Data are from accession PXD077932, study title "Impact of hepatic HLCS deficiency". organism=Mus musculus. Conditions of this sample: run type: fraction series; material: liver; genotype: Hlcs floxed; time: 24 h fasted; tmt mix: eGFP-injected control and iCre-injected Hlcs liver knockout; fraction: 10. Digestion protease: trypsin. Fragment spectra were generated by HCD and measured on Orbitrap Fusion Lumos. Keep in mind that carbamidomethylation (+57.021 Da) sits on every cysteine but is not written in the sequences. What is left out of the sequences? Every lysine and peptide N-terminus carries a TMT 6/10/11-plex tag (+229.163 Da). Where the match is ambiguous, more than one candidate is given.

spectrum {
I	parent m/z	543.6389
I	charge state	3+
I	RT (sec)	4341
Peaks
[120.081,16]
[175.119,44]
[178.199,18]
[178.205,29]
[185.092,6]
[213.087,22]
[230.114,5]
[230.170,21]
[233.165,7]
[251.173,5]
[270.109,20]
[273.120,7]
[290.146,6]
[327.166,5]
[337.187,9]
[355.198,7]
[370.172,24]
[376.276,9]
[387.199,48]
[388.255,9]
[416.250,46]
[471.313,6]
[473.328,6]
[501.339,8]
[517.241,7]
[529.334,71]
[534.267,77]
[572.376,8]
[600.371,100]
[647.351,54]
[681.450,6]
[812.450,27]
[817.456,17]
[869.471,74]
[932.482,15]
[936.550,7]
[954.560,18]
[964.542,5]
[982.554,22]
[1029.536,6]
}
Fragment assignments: 600.371 (b(3)); 534.267 (y(4)); 869.471 (b(6)); 529.334 (b(2)); 647.351 (y(5)); 387.199 (y(3)); 416.250 (b(1)); 175.119 (y(1)); 812.450 (b(5)); 370.172 (y(3)-NH3); 982.554 (b(7)); 213.087 (int. PD); 230.170 (whole tag); 270.109 (int. PDG); 954.560 (a(7)); 817.456 (y(7)); 120.081 (F immonium); 932.482 (y(8)); 388.255 (a(1)); 572.376 (a(3)); 501.339 (a(2)); 273.120 (y(2)-NH3); 517.241 (y(4)-NH3); 1029.536 (y(9)); 290.146 (y(2)); 185.092 (int. PD-CO); 964.542 (b(7)-H2O)
Peptide candidates:
1. WLAPDGLIFPDR, probability 0.99
Modifications: only the fixed ones | Formula: C75[13C]4H118N17[15N]O19 | Theoretical neutral mass: 1627.8925 Da | Intensity explained: 87% | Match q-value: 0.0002 | Protein match: Protein arginine N-methyltransferase 1 (Prmt1, Q9JIF0) | Protein positions: 184-195 | Observed mass: 1627.895 Da